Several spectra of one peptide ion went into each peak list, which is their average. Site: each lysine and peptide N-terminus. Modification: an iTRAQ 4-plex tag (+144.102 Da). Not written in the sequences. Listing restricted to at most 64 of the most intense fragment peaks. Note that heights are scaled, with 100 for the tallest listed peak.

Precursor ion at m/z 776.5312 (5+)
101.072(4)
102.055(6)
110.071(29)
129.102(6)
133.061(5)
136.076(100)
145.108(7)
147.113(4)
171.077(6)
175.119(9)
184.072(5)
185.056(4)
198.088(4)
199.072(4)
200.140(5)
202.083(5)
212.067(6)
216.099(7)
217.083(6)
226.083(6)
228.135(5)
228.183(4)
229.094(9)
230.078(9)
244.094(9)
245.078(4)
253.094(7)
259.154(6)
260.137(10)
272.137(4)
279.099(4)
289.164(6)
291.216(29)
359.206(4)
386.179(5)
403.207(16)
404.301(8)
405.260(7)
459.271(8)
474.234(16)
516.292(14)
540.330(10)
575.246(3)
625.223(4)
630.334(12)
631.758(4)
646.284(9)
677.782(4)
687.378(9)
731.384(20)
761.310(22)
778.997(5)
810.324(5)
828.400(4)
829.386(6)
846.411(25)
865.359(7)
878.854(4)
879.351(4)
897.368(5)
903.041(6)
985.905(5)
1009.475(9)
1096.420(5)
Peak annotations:
175.119: y1
289.164: y2
403.207: y3
516.292: y4
630.334: y5
731.384: y6
846.411: y7
1009.475: y8
260.137: b1
359.206: b2
474.234: b3
646.284: b5
761.310: b6
1096.420: b9
810.324: b14++
878.854: b15++
778.997: b20+++
903.041: b23+++
272.137: y2-NH3
386.179: y3-NH3
828.400: y7-H2O
829.386: y7-NH3
198.088: TN-H2O internal
199.072: DT-H2O internal
200.140: NI-CO internal
216.099: TN internal
217.083: DT internal
226.083: EN-H2O internal
228.135: NI internal
229.094: NN internal
230.078: GDG internal
244.094: EN internal
245.078: DE internal
253.094: HD internal
279.099: DY internal
102.055: imm. E
110.071: imm. H
136.076: imm. Y
145.108: intact tag
879.351: b15++ isotope
Suggested sequence: DVDGDDYGDGHTNNHVNIHDEENYYDTNINNR
Chance of being right: 99%
Calculated mass: 3877.6194 Da | Bond coverage: 18 of 31 | Order not shown by the fragments: G4-D5, Y7-D9, G10-N14, V16-D20, E21-N23

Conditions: The specimen is from Plasmodium falciparum. The peptide ions were fragmented by HCD.